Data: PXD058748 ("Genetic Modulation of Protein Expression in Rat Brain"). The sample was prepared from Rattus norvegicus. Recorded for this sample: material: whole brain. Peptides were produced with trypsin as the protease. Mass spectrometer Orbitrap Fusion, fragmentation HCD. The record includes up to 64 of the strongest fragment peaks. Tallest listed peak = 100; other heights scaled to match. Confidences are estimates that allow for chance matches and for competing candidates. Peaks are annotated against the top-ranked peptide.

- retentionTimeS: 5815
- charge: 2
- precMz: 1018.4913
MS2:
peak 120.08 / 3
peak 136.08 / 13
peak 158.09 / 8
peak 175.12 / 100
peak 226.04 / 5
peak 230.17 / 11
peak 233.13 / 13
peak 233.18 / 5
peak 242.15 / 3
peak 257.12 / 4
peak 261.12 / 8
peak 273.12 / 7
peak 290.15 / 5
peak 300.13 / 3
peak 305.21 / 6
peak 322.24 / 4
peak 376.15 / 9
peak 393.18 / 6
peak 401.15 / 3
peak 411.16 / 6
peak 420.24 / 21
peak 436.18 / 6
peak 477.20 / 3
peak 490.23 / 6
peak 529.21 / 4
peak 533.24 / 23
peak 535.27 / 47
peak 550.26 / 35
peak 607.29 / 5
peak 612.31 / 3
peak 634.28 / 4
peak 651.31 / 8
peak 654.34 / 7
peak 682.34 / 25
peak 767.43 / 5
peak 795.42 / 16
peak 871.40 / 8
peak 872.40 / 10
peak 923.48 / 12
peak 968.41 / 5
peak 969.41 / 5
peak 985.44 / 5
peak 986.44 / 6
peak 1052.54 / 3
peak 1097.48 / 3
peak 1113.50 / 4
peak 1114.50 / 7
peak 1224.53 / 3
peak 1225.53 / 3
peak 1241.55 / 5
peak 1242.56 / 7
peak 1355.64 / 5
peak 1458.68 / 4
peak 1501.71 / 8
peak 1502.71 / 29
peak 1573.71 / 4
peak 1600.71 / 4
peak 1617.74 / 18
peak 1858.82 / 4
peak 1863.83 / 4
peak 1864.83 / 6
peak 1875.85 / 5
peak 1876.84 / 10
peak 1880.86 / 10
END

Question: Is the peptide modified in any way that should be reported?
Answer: Yes. What should be reported: a TMTpro tag on the N-terminus.

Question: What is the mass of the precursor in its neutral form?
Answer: 2034.968 Da, the result of (m/z minus 1.00728) times 2.

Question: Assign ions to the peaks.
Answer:
175.12	y1+
290.15	y2+
550.26	y4+
651.31	y5+
871.40	y7+
985.44	y8+
1113.50	y9+
1241.55	y10+
1501.71	y12+
420.24	b1+
535.27	b2+
682.34	b3+
795.42	b4+
923.48	b5+
158.09	y1-NH3+
273.12	y2-NH3+
436.18	y3-NH3+
533.24	y4-NH3+
634.28	y5-NH3+
968.41	y8-NH3+
1224.53	y10-NH3+
654.34	a3+
767.43	a4+
233.13	int(PY-CO)
242.15	int(LQ)
257.12	int(QQ)
261.12	int(PY)
300.13	int(QNG)
376.15	int(PYD)
477.20	int(TPYD)
120.08	immonium F
136.08	immonium Y
305.21	cleaved tag
969.41	y8-NH3+ isotope
1225.53	y10-NH3+ isotope
1242.56	y10+ isotope

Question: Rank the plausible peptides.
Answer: (+304.21)-DDFLQQNGYTPYDR
Match confidence: almost certain

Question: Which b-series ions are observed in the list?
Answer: b1, b2, b3, b4 and b5.